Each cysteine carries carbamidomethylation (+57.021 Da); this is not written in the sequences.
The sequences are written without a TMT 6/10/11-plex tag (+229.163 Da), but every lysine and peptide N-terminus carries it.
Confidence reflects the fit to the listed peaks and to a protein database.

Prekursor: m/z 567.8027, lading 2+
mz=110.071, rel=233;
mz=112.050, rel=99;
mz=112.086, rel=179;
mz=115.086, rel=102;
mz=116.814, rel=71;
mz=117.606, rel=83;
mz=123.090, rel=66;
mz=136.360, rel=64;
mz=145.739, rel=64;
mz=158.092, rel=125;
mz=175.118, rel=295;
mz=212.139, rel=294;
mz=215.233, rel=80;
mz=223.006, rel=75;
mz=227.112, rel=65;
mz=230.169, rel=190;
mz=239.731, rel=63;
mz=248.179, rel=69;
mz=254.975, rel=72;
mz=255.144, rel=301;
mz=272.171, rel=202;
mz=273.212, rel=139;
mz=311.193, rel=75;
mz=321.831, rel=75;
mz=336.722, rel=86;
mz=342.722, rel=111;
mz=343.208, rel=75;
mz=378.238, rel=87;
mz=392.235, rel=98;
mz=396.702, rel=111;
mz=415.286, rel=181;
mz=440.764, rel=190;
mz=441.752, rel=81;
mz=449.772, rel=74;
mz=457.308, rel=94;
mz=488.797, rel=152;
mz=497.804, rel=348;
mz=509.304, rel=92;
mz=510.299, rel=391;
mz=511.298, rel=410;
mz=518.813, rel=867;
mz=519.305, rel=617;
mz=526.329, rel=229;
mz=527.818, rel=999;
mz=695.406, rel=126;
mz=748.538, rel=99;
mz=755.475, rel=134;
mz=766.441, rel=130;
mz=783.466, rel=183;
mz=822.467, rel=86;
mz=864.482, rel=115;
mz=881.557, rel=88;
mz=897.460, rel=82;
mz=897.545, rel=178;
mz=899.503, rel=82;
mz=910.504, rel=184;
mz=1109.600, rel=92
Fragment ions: {"y1": 175.12, "y2": 272.17, "y3": 343.21, "y5": 511.30, "b2": 457.31, "b5++": 396.70, "y1-NH3": 158.09, "y2-NH3": 255.14, "b3-H3PO4": 526.33, "a1": 273.21, "precursor-H3PO4++": 518.81, "imm. R-NH3": 112.09, "intact tag": 230.17}
First choice: ARS(+79.97)PAAPR (confidence 99%)
PTMs: phosphorylation on S3; Chemical formula: C42[13C]4H81N15[15N]O15P; Calculated mass: 1133.5909 Da; Bonds covered: 5 of 7; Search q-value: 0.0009; Neutral mass: 1133.591 Da; Residues whose order the peaks leave open: A1-R2, P4-A5

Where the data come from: Derived from Homo sapiens. For digestion, trypsin was used. Source instrument: Q Exactive.